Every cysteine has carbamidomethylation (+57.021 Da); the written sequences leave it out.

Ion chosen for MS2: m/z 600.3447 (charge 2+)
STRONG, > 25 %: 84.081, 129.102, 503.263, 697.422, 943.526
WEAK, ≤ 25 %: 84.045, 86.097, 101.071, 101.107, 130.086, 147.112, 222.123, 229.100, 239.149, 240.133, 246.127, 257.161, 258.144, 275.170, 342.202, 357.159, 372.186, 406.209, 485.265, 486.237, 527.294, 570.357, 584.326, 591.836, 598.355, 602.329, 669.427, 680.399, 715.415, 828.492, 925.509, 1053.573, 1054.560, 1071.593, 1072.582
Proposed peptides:
1) KQDIIVPMQK - 0.99
PTMs: none
Monoisotopic mass: 1198.6744 Da
Precursor error: +0.4 ppm
Matched intensity: 97%
Backbone bonds with an ion: 9 of 9
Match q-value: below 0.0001
Protein match: Urocanate hydratase (hutU, A0ABM5M2R1)
Measured neutral mass: 1198.675 Da
Order taken from the database: none
Peak identities:
| m/z | ion |
|---|---|
| 147.112 | y1 |
| 275.170 | y2 |
| 406.209 | y3 |
| 503.263 | y4 |
| 602.329 | y5 |
| 715.415 | y6 |
| 828.492 | y7 |
| 943.526 | y8 |
| 1071.593 | y9 |
| 257.161 | b2 |
| 372.186 | b3 |
| 485.265 | b4 |
| 598.355 | b5 |
| 697.422 | b6 |
| 925.509 | b8 |
| 1053.573 | b9 |
| 527.294 | b9(2+) |
| 129.102 | y1-H2O |
| 130.086 | y1-NH3 |
| 258.144 | y2-NH3 |
| 486.237 | y4-NH3 |
| 1054.560 | y9-NH3 |
| 239.149 | b2-H2O |
| 240.133 | b2-NH3 |
| 680.399 | b6-NH3 |
| 101.107 | a1 |
| 570.357 | a5 |
| 669.427 | a6 |
| 591.836 | parent-NH3(2+) |
| 229.100 | internal PM |
| 342.202 | internal DII |
| 357.159 | internal PMQ |
| 84.045 | immonium Q-NH3 |
| 84.081 | immonium K-NH3 |
| 86.097 | immonium L/I |
| 101.071 | immonium Q |

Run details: This one is from Bacillus atrophaeus ATCC 9372. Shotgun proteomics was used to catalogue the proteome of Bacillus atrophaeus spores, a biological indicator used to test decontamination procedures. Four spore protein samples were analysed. Sample conditions: strain: ATCC 9372; material: spores; extract: SDS-PAGE single band, trypsin digest. Enzymatic digestion was performed using trypsin. For these measurements the instrument was Q Exactive HF.